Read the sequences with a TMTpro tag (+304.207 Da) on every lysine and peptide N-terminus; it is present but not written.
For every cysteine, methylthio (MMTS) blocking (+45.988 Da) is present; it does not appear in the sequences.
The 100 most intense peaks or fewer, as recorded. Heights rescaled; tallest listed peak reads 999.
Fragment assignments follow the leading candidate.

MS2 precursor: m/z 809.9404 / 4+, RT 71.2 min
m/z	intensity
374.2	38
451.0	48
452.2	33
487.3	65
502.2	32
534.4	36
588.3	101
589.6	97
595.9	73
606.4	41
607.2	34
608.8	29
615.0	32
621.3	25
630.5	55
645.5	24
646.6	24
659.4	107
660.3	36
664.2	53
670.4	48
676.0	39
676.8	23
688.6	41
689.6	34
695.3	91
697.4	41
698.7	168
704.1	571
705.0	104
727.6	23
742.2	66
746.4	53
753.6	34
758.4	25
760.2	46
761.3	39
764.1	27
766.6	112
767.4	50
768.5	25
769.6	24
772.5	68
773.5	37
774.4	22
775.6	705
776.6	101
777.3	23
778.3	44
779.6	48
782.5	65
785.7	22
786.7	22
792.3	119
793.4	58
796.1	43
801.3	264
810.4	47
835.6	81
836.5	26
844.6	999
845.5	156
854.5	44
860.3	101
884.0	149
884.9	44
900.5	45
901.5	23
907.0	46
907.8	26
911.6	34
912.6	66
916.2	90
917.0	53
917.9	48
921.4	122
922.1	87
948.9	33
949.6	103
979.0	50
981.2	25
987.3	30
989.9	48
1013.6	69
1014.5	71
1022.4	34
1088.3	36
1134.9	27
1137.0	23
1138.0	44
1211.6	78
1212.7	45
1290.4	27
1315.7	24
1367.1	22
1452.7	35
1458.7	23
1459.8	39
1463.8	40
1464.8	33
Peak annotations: 374.2 y3, 487.3 y4, 588.3 y5, 659.4 y6, 660.3 y6 isotope, 698.7 y13++, 704.1 b10++, 766.6 y15-H2O++, 772.5 y7, 773.5 y7 isotope, 775.6 y15++, 801.3 b12++, 835.6 b13-H2O++, 844.6 b13++, 884.0 b14-H2O++, 900.5 y8, 901.5 y8 isotope, 916.2 y18++, 921.4 b15++, 1211.6 y11, 1212.7 y11 isotope, 1452.7 y14
Rank 1: LRPQSAQSSFPPSPGPSPDVQLATLAQR [90%]
PTMs: only the fixed ones
Elemental formula: C136[13C]7H231N39[15N]2O44
Theoretical neutral mass: 3235.7274 Da
Error: +1.6 ppm
Intensity explained: 52%
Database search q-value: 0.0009
Source protein: Lipid droplet-regulating VLDL assembly factor AUP1 (AUP1, Q9Y679)
Protein positions: 276-303
Taxon: Homo sapiens
Precursor neutral mass: 3235.732 Da
Order not shown by the fragments: L1-F10, P16-S17, P18-V20, A26-R28

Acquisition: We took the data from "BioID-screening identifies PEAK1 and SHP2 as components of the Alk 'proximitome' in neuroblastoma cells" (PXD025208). The sample was prepared from Homo sapiens. The sample: strain: neuroblastoma cell line expressing inducible ALK-BirA*; material: cells; extract: streptavidin pull-down of biotinylated proteins. Cleaved with trypsin. The spectra come from Orbitrap Fusion Lumos, and fragmentation was by CID. Fragment tolerance: 0.5 m/z.